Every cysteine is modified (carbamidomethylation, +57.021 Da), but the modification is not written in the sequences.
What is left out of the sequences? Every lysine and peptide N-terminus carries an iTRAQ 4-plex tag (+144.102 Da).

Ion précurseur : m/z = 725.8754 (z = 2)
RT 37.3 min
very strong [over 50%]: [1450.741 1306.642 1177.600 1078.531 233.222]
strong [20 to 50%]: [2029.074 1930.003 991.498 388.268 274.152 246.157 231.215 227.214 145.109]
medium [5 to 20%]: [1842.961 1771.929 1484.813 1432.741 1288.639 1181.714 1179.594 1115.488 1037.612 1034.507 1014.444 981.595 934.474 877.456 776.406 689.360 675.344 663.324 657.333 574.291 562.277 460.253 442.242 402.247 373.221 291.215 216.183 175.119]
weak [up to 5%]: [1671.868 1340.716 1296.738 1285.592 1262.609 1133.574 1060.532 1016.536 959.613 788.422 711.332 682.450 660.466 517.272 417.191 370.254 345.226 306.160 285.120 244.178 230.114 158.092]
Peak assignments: 175.119 y1+, 306.160 y2+, 562.277 y4+, 663.324 y5+, 776.406 y6+, 877.456 y7+, 934.474 y8+, 991.498 y9+, 1078.531 y10+, 1177.600 y11+, 274.152 b1+, 373.221 b2+, 460.253 b3+, 517.272 b4+, 574.291 b5+, 675.344 b6+, 788.422 b7+, 158.092 y1-NH3+, 417.191 y3-NH3+, 442.242 b3-H2O+, 657.333 b6-H2O+, 246.157 a1+, 345.226 a2+, 1450.741 parent+, 145.109 intact tag
Potential peptides: {"EVSGGTITQQMR": "very strong, 99%"}
Chemical formula: C56[13C]3H103N18[15N]O21S | Theoretical neutral mass: 1449.7368 Da | Taxon: Neisseria gonorrhoeae | Stretches of unproven order: none

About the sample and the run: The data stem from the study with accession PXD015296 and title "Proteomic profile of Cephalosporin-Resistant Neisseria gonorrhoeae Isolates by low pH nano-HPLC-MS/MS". The material is from Neisseria gonorrhoeae. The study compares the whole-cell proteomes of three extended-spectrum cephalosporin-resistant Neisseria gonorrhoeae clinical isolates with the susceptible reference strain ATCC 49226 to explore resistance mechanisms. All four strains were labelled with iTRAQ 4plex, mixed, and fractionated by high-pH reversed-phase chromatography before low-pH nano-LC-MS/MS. Sample details: material: cells; medium: GC agar; time: 20 h growth; extract: whole-cell lysate, tryptic peptides; itraq channels: reference strain ATCC 49226 (114) and three cephalosporin-resistant clinical isolates (115, 116, 117). Proteolysis: trypsin. The measurements were made on Q Exactive.